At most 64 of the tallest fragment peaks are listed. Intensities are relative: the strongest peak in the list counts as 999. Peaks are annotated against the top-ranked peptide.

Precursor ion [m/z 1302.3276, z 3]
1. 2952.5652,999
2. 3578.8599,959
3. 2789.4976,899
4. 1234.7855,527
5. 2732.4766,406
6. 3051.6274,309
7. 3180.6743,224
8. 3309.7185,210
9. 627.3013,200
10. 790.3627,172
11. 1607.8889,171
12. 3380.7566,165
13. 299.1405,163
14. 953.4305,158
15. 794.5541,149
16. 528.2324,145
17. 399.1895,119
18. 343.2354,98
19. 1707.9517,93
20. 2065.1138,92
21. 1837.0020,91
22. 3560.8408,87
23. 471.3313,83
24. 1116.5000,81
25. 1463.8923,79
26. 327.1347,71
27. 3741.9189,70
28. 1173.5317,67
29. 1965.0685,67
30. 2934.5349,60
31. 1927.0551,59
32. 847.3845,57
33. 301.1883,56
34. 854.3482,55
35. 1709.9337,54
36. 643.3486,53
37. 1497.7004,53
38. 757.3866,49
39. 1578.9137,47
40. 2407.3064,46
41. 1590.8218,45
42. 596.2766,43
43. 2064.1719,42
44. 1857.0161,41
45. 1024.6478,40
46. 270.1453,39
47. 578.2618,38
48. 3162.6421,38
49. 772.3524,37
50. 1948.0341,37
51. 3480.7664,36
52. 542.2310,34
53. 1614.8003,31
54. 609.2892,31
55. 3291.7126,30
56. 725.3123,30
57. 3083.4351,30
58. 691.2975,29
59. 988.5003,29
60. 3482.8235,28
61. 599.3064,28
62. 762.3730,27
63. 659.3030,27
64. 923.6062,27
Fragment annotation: 343.2354 y3 +PVK | 471.3313 y4 +K | 794.5541 y7 +PII | 923.6062 y8 +E | 1024.6478 y9 +T | 1234.7855 y11 +PL | 1463.8923 y13 +TQ | 1578.9137 y14 +D | 1707.9517 y15 +E | 1837.0020 y16 +E | 1965.0685 y17 +Q | 2407.3064 y21 | 2732.4766 y24 +PEV | 2789.4976 y25 +G | 2952.5652 y26 +Y | 3051.6274 y27 +V | 3180.6743 y28 +E | 3309.7185 y29 +E | 3380.7566 y30 +A | 3578.8599 y32 +PT | 3741.9189 y33 +Y | 327.1347 b2 +YY | 596.2766 b5 +PTA | 725.3123 b6 +E | 953.4305 b8 +EV | 1116.5000 b9 +Y | 1948.0341 y17-NH3 | 2934.5349 y26-H2O | 3162.6421 y28-H2O | 3291.7126 y29-H2O | 3560.8408 y32-H2O | 578.2618 b5-H2O | 299.1405 a2 | 270.1453 internal PTA | 399.1895 internal PTAE | 528.2324 internal PTAEE | 627.3013 internal PTAEEV
Call: YYPTAEEVYGPEVETIVQEEDTQPLTEPIIKPVK (99%)
Modifications: none
Calculated monoisotopic mass: 3903.9557 Da
Explained intensity: 83%
Bond coverage: 21 of 33
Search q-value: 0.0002
Neutral mass: 3903.961 Da

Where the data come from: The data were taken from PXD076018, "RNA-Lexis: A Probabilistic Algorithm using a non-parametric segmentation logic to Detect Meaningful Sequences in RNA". Sample from Homo sapiens. Digestion enzyme: trypsin. The instrument in this experiment was Orbitrap Exploris 480. Note that fragments of known charge are reported as if singly charged.